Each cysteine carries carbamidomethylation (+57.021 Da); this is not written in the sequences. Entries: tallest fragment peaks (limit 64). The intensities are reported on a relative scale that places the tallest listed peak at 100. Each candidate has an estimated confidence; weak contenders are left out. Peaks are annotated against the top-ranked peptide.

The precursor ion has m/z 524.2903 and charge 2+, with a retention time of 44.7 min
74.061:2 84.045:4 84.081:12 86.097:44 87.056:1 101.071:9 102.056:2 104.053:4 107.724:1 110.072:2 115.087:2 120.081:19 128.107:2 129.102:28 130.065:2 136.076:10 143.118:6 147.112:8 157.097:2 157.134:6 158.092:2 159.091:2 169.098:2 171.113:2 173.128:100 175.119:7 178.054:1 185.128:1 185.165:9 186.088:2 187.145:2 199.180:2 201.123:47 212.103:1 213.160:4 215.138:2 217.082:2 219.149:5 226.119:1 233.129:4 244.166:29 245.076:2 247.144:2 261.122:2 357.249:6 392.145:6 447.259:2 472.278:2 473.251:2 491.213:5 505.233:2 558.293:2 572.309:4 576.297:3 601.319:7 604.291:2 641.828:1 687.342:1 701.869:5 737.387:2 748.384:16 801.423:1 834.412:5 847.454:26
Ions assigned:
y1: 147.112
y2: 244.166
y3: 357.249
y4: 472.278
y5: 601.319
y6: 748.384
y7: 847.454
b2: 201.123
b4: 447.259
b5: 576.297
y1-H2O: 129.102
b5-H2O: 558.293
a2: 173.128
int. IV-CO: 185.165
int. IV: 213.160
int. ED-CO: 217.082
int. VF-CO: 219.149
int. ED: 245.076
int. VF: 247.144
int. FED: 392.145
int. VFED: 491.213
immonium E-H2O: 84.045
immonium K-NH3: 84.081
immonium L/I: 86.097
immonium E: 102.056
immonium F: 120.081
Sequence: SIVFEDLPK
Est. probability: 0.99
PTMs: none
Explained intensity: 78%
Bonds covered: 7 of 8
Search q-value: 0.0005
Stretches of unproven order: S1-I2

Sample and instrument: Cleaved with trypsin. Measured on Q Exactive HF.